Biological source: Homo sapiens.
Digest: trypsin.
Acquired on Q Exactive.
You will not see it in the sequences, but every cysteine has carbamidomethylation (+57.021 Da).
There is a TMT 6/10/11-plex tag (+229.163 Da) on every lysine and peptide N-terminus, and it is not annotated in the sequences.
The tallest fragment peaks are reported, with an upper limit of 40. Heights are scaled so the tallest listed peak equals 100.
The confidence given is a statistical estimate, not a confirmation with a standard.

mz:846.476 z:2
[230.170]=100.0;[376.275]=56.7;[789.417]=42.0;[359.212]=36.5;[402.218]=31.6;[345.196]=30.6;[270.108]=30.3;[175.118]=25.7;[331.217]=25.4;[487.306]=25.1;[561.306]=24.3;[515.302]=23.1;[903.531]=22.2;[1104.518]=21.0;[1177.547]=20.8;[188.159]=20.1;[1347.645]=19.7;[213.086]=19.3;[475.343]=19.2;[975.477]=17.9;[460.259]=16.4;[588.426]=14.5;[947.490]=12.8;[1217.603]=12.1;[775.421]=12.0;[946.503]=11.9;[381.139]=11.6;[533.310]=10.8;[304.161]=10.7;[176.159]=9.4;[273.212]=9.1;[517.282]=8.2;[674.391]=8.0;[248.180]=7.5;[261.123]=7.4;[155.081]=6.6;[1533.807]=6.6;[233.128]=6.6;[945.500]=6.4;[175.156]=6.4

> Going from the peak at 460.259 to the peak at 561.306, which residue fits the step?
The two peaks differ by 101.047; this matches threonine (T), residue mass 101.048.

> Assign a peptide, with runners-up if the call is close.
ETTIDGEELVK
Estimated confidence: 0.99
Other candidates: none

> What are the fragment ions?
230.170,cleaved tag
376.275,y1
789.417,b5
359.212,b1
331.217,a1
561.306,b3
903.531,y6
1104.518,b8
475.343,y2
975.477,b7
460.259,b2
588.426,y3
947.490,a7
1217.603,b9
533.310,a3
674.391,b4

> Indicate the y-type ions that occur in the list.
y1, y2, y3 and y6.

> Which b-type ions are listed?
b1, b2, b3, b4, b5, b7, b8 and b9.

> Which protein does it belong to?
Kinesin-like protein KIF11 (KIF11, P52732), residues 247 to 257.